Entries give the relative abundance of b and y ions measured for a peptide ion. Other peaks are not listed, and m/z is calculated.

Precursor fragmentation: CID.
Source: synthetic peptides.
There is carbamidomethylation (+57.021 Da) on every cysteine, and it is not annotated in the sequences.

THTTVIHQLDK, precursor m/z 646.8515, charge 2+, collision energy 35
<peaks>
239.114;59 b2
262.140;6 y2
340.162;16 b3
375.224;9 y3
441.209;6 b4
503.282;16 y4
516.285;6 b9(2+)
527.798;9 y9(2+)
540.278;19 b5
573.799;25 b10(2+)
596.328;19 y10(2+)
640.341;31 y5
753.425;47 y6
790.421;12 b7
852.494;22 y7
918.479;9 b8
953.541;53 y8
1031.563;9 b9
1054.589;100 y9
1146.590;16 b10
</peaks>

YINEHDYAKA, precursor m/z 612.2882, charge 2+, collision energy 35
<peaks>
218.150;12 y2
277.155;15 b2
289.187;5 y3
391.198;5 b3
452.250;24 y4
474.215;33 y8(2+)
503.717;4 b8(2+)
520.240;6 b4
530.757;23 y9(2+)
567.277;52 y5
657.299;10 b5
704.336;25 y6
772.326;31 b6
833.379;13 y7
935.389;17 b7
947.422;58 y8
1006.427;100 b8
</peaks>

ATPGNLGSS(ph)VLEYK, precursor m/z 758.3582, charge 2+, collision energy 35
<peaks>
310.176;4 y2
439.219;2 y3
538.257;3 y9(2+)
552.303;4 y4
554.293;2 b6
623.789;16 y11(2+)
651.371;2 y5
672.316;100 y12(2+)
698.347;2 b8
722.840;2 y13(2+)
818.370;1 y6
905.402;2 y7
962.423;6 y8
1075.507;1 y9
1206.540;1 b12
1343.624;2 y12
</peaks>

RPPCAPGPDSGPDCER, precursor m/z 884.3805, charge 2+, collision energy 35
<peaks>
254.161;1 b2
464.192;31 y3
511.245;3 b4
582.282;5 b5
676.272;2 y5
733.293;3 y6
736.356;2 b7
797.325;3 b15(2+)
806.330;13 y15(2+)
820.325;100 y7
833.409;2 b8
948.436;96 b9
1032.405;2 y9
1035.468;3 b10
1092.489;4 b11
1186.479;9 y11
1257.516;3 y12
1304.569;38 b13
1417.547;1 y13
1464.599;1 b14
1514.600;11 y14
1593.642;7 b15
1611.653;6 y15
</peaks>

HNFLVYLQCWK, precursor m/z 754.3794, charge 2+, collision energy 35
<peaks>
252.109;24 b2
333.192;7 y2
399.178;17 b3
493.223;19 y3
498.752;2 y7(2+)
512.262;23 b4
588.287;3 b9(2+)
611.330;47 b5
621.281;21 y4
681.327;1 b10(2+)
685.850;2 y10(2+)
734.365;30 y5
774.393;15 b6
887.477;19 b7
897.429;100 y6
996.497;68 y7
1015.536;16 b8
1109.581;55 y8
1175.567;11 b9
1256.650;88 y9
1361.646;8 b10
1370.693;44 y10
</peaks>

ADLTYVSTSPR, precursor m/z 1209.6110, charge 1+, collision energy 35
<peaks>
663.335;1 b6
809.415;2 y7
910.463;1 y8
1023.547;100 y9
</peaks>